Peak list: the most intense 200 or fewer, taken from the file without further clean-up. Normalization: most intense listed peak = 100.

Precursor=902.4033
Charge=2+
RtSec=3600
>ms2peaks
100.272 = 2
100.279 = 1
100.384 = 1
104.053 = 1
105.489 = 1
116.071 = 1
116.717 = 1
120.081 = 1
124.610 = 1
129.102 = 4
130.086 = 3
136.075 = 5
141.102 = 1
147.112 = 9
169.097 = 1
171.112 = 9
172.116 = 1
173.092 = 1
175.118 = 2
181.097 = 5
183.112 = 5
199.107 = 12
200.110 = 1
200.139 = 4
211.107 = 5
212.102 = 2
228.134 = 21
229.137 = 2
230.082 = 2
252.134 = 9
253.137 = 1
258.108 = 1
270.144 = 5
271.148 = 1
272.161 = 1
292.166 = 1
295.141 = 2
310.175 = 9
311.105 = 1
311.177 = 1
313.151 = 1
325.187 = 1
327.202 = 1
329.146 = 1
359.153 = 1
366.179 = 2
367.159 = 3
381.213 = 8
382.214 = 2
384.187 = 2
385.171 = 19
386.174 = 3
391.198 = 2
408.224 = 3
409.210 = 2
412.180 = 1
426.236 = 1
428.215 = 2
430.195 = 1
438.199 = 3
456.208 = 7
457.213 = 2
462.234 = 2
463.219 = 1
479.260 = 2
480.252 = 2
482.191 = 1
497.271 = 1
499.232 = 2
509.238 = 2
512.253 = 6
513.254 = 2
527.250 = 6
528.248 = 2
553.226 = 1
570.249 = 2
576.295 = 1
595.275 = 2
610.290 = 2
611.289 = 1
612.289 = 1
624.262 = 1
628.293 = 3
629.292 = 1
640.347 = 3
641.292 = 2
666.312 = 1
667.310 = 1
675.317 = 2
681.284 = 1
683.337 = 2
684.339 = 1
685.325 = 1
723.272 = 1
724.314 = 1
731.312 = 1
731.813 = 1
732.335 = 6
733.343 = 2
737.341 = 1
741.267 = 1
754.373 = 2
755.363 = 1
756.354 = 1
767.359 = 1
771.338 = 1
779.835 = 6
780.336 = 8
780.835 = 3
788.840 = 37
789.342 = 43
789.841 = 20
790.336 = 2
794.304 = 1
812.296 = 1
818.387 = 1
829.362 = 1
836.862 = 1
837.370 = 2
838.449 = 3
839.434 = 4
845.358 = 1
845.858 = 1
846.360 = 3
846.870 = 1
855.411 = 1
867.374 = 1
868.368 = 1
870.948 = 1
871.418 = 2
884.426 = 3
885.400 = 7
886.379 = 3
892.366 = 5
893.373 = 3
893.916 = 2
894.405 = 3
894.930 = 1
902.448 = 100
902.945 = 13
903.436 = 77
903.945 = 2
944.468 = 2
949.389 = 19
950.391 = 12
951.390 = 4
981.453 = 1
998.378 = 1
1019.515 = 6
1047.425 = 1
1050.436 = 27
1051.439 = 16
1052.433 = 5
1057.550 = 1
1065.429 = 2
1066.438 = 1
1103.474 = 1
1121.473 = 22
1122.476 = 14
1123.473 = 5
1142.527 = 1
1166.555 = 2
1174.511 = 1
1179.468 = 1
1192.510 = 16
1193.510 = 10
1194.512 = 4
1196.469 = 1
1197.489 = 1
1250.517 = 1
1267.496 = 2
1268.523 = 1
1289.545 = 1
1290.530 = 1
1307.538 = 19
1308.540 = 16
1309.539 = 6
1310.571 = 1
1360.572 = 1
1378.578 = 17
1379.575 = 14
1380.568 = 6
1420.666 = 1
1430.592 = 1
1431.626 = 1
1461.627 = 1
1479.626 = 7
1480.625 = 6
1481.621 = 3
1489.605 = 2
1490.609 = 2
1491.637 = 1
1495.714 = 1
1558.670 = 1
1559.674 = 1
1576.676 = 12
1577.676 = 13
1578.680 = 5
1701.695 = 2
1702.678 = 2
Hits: {"INPTADAATGC[+57.0215]GYMAYK": "confident"}
Modifications: carbamidomethylation on C11
Formula: C77H118N20O26S2
Calculated monoisotopic mass: 1802.7968 Da
Precursor error: -2.6 ppm
Backbone bonds with an ion: 15 of 16
Order not shown by the fragments: I1-N2
Fragment matches: y15++ M+1 (789.342) | y15++ (788.840) | y9 (1050.436) | y10 (1121.473) | b2 (228.134) | y15++ M+2 (789.841) | y8 (949.389) | y12 (1307.538) | internal PTAD (385.171) | y13 (1378.578) | y12 M+1 (1308.540) | y9 M+1 (1051.439) | y11 (1192.510) | y10 M+1 (1122.476) | y13 M+1 (1379.575) | y15 M+1 (1577.676) | y15 (1576.676) | y8 M+1 (950.391) | internal PT (199.107) | y11 M+1 (1193.510) | internal PTA-H2O (252.134) | y2 (310.175) | internal PT-CO (171.112) | y1 (147.112) | y15-H2O++ M+1 (780.336) | y3 (381.213) | y14 (1479.626) | internal PTADA (456.208) | y4 (512.253) | y14 M+1 (1480.625) | y12 M+2 (1309.539) | y6 (732.335) | y15-H2O++ (779.835) | y13 M+2 (1380.568) | y15 M+2 (1578.680) | b2-NH3 (211.107) | internal PT-H2O (181.097) | y10 M+2 (1123.473) | y7 (892.366) | imm(Y) (136.075) | internal PTA (270.144) | y1-H2O (129.102) | y11 M+2 (1194.512) | a2 (200.139) | y8 M+2 (951.390) | internal PTAD M+1 (386.174) | y7 M+1 (893.373) | y15-H2O++ M+2 (780.835) | y14 M+2 (1481.621) | b4-H2O (408.224) | y1-NH3 (130.086) | internal NP (212.102) | b2 M+1 (229.137) | y6 M+1 (733.343) | b7 (683.337) | b5-H2O (479.260) | y3 M+1 (382.214) | internal NPT-H2O (295.141) | y16-H2O++ M+1 (837.370) | y5 (675.317) | b8 (754.373) | y15++ M+3 (790.336) | y4 M+1 (513.254) | b4-NH3 (409.210) | internal NPTA (384.187) | b6-NH3 (595.275) | internal PTADA M+1 (457.213) | internal TADA (359.153) | b8-NH3 (737.341) | y2 M+1 (311.177) | y15-H2O (1558.670) | b4 (426.236) | b7-NH3 (666.312) | b5 (497.271) | y15-H2O M+1 (1559.674) | y14-H2O++ (731.312) | y16-H2O++ (836.862) | internal ADA (258.108) | internal TA (173.092) | internal ADAA (329.146) | internal NPT (313.151) | y13-NH3++ (681.284) | internal PTA-H2O M+1 (253.137) | b7 M+1 (684.339) | b3 (325.187) | internal PT M+1 (200.110) | y13-H2O (1360.572) | b9 (855.411) | imm(M) (104.053) | internal PTA M+1 (271.148) | b7-NH3 M+1 (667.310) | y11-H2O (1174.511) | y14-H2O++ M+1 (731.813) | y2-H2O (292.166) | internal PT-CO M+1 (172.116)

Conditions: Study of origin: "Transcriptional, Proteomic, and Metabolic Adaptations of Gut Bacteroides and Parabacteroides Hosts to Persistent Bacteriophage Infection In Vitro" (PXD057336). For digestion, trypsin was used. Fragmentation was carried out by HCD, with Orbitrap Exploris 480 as the instrument.